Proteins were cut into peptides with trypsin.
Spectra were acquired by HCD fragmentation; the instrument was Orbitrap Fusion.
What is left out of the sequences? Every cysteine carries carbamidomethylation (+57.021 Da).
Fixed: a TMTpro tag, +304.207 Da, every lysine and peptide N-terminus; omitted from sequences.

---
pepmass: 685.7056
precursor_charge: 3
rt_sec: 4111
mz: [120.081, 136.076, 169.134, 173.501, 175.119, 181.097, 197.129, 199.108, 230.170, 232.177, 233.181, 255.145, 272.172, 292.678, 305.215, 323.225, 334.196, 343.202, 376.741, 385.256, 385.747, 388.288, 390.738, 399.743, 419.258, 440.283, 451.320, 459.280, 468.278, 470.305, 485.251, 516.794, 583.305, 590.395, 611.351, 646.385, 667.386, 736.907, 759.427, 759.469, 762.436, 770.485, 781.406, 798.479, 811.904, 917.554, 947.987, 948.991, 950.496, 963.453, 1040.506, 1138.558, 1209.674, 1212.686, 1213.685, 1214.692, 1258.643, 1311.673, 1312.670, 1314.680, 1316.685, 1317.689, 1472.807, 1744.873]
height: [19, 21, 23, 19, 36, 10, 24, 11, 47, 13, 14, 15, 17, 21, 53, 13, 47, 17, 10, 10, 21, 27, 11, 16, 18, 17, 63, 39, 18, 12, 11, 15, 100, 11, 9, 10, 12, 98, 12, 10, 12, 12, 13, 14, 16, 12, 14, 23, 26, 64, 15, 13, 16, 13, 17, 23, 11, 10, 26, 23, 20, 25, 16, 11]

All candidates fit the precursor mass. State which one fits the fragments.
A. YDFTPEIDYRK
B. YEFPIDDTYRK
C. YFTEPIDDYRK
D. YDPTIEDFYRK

D; YDPTIEDFYRK.

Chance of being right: 99%
Annotated peaks: 120.081 = imm(F); 136.076 = imm(Y); 305.215 = whole tag; 385.747 = y3++; 440.283 = a1+; 451.320 = y1+; 459.280 = y4++; 468.278 = b1+; 516.794 = y5++; 583.305 = b2+; 590.395 = y2-NH3+; 736.907 = y9++; 770.485 = y3+; 781.406 = b4+; 917.554 = y4+; 1138.558 = b7+; 1472.807 = y9+
Probable second peptide in the scan: NINLPEIPR, 2+, precursor 685.41. Ions: 175.119 = y1+; 272.172 = y2+; 385.256 = y3+; 611.351 = y5+; 646.385 = b3+; 759.469 = b4+